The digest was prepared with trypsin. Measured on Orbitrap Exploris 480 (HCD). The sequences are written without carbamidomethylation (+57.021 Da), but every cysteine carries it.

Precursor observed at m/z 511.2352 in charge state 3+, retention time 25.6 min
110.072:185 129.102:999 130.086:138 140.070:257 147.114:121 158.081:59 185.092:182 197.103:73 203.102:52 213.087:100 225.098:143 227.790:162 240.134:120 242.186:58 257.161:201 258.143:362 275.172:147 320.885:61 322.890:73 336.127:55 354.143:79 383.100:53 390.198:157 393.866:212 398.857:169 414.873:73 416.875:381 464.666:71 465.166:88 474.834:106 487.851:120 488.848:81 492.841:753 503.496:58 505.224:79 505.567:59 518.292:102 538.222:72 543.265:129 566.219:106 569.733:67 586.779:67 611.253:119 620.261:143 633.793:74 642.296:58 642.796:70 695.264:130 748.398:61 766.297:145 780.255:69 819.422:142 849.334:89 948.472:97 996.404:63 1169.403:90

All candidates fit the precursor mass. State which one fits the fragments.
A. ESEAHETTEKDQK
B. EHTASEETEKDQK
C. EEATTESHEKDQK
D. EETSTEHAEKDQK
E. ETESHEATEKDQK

E
In terms of matched b and y ions, the counts are 5 for A, 5 for B, 4 for C, 6 for D and 9 for E.

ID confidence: 99%
Peak annotations: y1-H2O 129.10 | y2-NH3 258.14 | y2-H2O 257.16 | Imm-H 110.07 | y3 390.20 | y2 275.17 | b7-H2O 766.30 | b11-H2O(2+) 620.26 | y7 819.42 | y1-NH3 130.09 | b6-H2O 695.26 | y9(2+) 543.27 | y1 147.11 | b5-H2O 566.22 | y4 518.29 | b2-H2O 213.09 | y8 948.47 | prec-H2O(3+) 505.22 | internal ESH 354.14 | y11-NH3(2+) 642.80 | y10(2+) 586.78 | b9-H2O 996.40 | y6 748.40 | prec-NH3(3+) 505.57 | y11-H2O(2+) 642.30 | a2 203.10